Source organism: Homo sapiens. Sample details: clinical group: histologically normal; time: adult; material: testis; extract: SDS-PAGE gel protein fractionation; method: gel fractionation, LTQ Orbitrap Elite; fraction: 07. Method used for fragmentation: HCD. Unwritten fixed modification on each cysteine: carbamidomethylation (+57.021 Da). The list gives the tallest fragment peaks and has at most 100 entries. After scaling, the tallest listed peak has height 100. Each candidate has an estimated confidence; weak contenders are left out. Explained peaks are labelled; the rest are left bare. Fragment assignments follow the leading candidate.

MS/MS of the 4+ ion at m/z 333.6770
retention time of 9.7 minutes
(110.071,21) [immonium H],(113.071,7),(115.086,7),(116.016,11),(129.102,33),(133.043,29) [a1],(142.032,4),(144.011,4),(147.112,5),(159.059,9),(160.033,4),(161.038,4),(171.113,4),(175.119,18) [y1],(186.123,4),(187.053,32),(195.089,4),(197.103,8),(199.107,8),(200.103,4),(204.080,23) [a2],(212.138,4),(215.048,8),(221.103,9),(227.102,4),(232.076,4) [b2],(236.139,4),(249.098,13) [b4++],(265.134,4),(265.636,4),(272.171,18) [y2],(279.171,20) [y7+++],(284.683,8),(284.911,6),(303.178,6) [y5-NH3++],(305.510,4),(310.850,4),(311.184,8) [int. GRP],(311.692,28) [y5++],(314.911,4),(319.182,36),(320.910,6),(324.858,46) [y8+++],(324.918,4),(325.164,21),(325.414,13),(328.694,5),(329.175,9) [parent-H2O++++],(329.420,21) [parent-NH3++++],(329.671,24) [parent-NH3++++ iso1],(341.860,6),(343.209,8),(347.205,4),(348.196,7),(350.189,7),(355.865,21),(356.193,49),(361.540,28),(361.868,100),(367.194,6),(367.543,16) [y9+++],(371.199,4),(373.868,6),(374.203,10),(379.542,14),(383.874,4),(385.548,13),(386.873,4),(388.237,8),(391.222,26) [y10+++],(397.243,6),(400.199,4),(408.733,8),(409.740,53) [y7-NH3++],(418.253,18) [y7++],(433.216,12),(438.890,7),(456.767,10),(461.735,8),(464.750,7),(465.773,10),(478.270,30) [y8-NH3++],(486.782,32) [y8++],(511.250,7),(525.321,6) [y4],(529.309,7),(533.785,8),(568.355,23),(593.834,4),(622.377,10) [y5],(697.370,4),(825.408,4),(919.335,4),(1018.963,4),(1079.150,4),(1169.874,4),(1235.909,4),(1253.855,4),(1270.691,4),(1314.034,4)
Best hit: CAQHGRPPRPR
P(correct): 0.99
PTMs: only the fixed ones | Theoretical neutral mass: 1330.6789 Da | Share of listed intensity explained: 39% | Measured neutral mass: 1330.679 Da